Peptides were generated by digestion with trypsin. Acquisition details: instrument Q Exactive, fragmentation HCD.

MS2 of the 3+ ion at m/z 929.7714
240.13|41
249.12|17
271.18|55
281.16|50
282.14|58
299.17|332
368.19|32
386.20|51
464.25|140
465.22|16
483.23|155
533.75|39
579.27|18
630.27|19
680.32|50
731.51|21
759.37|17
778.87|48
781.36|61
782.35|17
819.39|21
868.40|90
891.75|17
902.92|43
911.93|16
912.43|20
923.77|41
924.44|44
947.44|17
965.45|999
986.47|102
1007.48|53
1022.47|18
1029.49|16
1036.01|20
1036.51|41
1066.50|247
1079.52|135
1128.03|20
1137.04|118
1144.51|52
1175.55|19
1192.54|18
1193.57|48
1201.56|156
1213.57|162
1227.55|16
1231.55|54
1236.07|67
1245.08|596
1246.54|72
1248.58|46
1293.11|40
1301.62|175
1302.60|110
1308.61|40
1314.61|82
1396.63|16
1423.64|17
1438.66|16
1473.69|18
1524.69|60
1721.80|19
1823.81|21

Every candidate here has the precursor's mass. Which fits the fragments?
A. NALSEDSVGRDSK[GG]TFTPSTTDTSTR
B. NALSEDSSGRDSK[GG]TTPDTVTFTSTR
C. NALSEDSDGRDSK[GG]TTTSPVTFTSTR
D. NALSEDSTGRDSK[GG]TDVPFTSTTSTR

A (NALSEDSVGRDSK[GG]TFTPSTTDTSTR). Matched b and y fragment ions: 27 for A, 10 for B, 10 for C and 10 for D.

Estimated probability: 99%
Annotated peaks: internal-TF 249.12 | a3 271.18 | b3-H2O 281.16 | b3-NH3 282.14 | b3 299.17 | b4-H2O 368.19 | b4 386.20 | y4 464.25 | y9(2+) 483.23 | y10(2+) 533.75 | y5 579.27 | b6 630.27 | y6 680.32 | y7 781.36 | y8 868.40 | b16-H2O(2+) 902.92 | b16(2+) 911.93 | b16(2+) isotope 912.43 | precursor-H2O(3+) 923.77 | y9-H2O 947.44 | y9 965.45 | y17(2+) 986.47 | b10 1029.49 | y18(2+) 1036.01 | y18(2+) isotope 1036.51 | y10 1066.50 | y19(2+) 1079.52 | y20-H2O(2+) 1128.03 | y20(2+) 1137.04 | b11 1144.51 | y21-H2O(2+) 1192.54 | y21(2+) 1201.56 | y11 1213.57 | b12 1231.55 | y22-H2O(2+) 1236.07 | y22(2+) 1245.08 | y23-NH3(2+) 1293.11 | y23(2+) 1301.62 | y12 1314.61 | b13 1473.69 | b15 1721.80